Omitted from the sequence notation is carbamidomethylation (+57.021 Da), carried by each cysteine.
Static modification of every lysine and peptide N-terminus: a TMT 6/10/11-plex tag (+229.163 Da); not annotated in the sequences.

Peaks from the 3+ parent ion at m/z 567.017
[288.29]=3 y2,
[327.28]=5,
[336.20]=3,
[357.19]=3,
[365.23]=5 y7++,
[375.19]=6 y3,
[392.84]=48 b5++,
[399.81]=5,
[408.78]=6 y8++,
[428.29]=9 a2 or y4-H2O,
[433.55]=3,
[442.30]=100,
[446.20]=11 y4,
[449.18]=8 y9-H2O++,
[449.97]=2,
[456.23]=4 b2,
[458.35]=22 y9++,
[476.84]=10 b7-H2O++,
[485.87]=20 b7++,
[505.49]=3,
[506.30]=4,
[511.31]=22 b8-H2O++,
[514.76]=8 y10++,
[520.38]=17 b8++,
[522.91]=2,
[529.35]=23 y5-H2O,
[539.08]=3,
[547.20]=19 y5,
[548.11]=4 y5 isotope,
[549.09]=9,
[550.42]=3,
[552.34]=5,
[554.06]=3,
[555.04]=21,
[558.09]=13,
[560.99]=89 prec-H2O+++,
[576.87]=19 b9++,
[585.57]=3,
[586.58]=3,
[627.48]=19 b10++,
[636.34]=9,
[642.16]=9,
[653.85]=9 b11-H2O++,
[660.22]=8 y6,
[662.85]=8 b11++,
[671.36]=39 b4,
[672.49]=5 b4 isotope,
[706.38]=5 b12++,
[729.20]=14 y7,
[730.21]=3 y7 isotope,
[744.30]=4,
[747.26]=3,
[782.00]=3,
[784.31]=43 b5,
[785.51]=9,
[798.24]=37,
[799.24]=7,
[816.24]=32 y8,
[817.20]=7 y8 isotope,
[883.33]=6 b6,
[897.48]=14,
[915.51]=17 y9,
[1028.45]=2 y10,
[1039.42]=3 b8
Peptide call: LISQIVSS[-18.0106]ITASLR (confidence 60%); LISQIVS[-18.0106]SITASLR (confidence 25%)
The doubt is over which residue is modified.
Observed mass: 1698.029 Da

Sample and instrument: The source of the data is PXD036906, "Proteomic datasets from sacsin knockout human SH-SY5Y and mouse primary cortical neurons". The sample originates from Mus musculus. The peptides come from proteins digested with trypsin. Fragmentation type: CID. Low-resolution MS/MS; allow 0.5 m/z on fragment masses.